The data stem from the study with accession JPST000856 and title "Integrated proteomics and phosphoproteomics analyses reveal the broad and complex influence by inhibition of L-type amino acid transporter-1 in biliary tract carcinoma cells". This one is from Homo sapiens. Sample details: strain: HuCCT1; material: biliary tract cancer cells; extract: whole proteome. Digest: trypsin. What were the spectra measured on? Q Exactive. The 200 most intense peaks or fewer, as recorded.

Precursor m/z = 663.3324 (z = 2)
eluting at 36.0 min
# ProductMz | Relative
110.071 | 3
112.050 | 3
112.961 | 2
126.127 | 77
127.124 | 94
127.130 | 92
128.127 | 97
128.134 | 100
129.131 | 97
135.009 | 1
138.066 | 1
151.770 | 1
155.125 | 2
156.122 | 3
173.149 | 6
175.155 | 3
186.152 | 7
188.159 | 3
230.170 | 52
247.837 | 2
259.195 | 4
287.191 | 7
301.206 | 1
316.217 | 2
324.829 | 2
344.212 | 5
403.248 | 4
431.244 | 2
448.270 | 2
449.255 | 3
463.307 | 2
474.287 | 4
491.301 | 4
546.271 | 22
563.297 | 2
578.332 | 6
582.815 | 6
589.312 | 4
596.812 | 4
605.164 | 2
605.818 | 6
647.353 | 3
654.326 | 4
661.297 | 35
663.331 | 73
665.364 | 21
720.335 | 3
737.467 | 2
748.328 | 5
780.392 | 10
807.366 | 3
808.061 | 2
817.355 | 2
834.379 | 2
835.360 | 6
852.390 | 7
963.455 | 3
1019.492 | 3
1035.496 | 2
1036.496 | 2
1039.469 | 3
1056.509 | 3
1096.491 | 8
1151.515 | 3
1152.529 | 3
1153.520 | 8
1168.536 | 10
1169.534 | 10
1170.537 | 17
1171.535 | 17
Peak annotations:
y_2 +K(tmt)D: 491.30
y_3 +S: 578.33
y_4 +S: 665.36
y_5 +D: 780.39
y_8 +GSD: 1039.47
b_1 +(tmt)-G: 287.19
b_2 +G: 344.21
b_3 +S: 431.24
b_4 +D: 546.27
b_5 +D: 661.30
b_6 +S: 748.33
b_7 +S: 835.36
b_8(2+) +K(tmt): 596.81
y_4-H2O: 647.35
b_7-H2O: 817.36
a_1: 259.20
a_2: 316.22
a_3: 403.25
a_6: 720.34
a_7: 807.37
parent-H2O(2+): 654.33
parent(2+): 663.33
cleaved tag: 230.17
reporter ion: 126.13
reporter ion: 127.12
reporter ion: 127.13
reporter ion: 128.13
reporter ion: 128.13
reporter ion: 129.13
Top hit: (tmt)-GGSDDSSK(tmt)D
Probability: 99%
Chemical formula: C47[13C]8H90N12[15N]2O23
Monoisotopic mass: 1324.6512 Da
Matched intensity: 83%
Protein match: Poly [ADP-ribose] polymerase 1 (PARP1, P09874)
Location: 780-788
Measured neutral mass: 1324.650 Da
Peptide ends: one end was not made by the enzyme